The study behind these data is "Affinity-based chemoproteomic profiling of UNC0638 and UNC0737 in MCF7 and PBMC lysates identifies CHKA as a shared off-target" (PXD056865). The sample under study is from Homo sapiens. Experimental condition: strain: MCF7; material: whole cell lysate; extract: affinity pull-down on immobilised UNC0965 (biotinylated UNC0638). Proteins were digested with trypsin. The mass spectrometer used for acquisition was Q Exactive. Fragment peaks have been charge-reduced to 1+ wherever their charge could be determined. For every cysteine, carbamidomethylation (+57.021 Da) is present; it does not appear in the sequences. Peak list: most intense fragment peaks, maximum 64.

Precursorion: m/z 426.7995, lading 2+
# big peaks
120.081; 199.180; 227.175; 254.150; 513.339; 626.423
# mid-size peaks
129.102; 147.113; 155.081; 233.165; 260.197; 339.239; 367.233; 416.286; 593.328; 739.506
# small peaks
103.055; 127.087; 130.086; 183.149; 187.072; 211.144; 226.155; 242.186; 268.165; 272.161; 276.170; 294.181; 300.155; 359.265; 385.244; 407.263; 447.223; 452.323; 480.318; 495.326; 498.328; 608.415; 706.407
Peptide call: LLLPGVIK
Chance of being right: 0.99
Molecular formula: C42H77N9O9 | Mass error: +0.0 ppm | Explained intensity: 74% | Cleavages seen: 7 of 7 | Source protein: DNA ligase 3 (LIG3, P49916) | Position in protein: 309-316 | Organism: Homo sapiens | Precursor neutral mass: 851.584 Da
Peaks accounted for: [(147.113, "y1"), (260.197, "y2"), (359.265, "y3"), (416.286, "y4"), (513.339, "y5"), (626.423, "y6"), (739.506, "y7"), (227.175, "b2"), (129.102, "y1-H2O"), (130.086, "y1-NH3"), (242.186, "y2-H2O"), (199.180, "a2"), (127.087, "PG-CO internal"), (155.081, "PG internal"), (183.149, "LP-CO internal"), (211.144, "LP internal"), (254.150, "PGV internal"), (268.165, "LPG internal"), (367.233, "LPGV internal")]